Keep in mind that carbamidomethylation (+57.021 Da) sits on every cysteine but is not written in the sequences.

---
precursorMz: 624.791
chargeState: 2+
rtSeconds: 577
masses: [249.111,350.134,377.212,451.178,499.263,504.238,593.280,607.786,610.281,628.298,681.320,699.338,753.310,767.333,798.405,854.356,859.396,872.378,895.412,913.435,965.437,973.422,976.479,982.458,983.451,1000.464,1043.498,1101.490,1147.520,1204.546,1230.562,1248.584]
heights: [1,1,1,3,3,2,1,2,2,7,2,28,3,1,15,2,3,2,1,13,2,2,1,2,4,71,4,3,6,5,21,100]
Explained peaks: y4 (499.26), y5 +E (628.30), y6 +A (699.34), y7 +V (798.41), y8 +D (913.44), y9 +S (1000.46), y10 +F (1147.52), b4 (451.18), y5-H2O (610.28), y6-H2O (681.32), y8-H2O (895.41), y9-H2O (982.46), y9-NH3 (983.45), precursor (1248.58), int FSD (350.13)
Peptide: TFSDVAEHNTK - very high, 99%
Elemental formula: C53H81N15O20 | Calculated mass: 1247.5782 Da | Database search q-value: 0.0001 | Source protein: Cytochrome b5 heme-binding domain-containing protein (PDIGIT_LOCUS4749, A0A9W4XT00) | Protein positions: 7-17 | Taxon: Periconia digitata | Observed mass: 1247.567 Da | Residues whose order the peaks leave open: H8-K11

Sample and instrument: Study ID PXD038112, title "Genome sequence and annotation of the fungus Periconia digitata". Sample source (organism): Periconia digitata. Proteomic data were generated to support genome annotation of the fungus Periconia digitata, grown in several liquid media. Mycelium proteins were extracted sequentially with different buffers and analysed by LC-MS/MS. Sample details: strain: Y3 (CNCM I-4278); material: mycelium. Peptides were generated by digestion with trypsin. These spectra were measured on timsTOF Pro.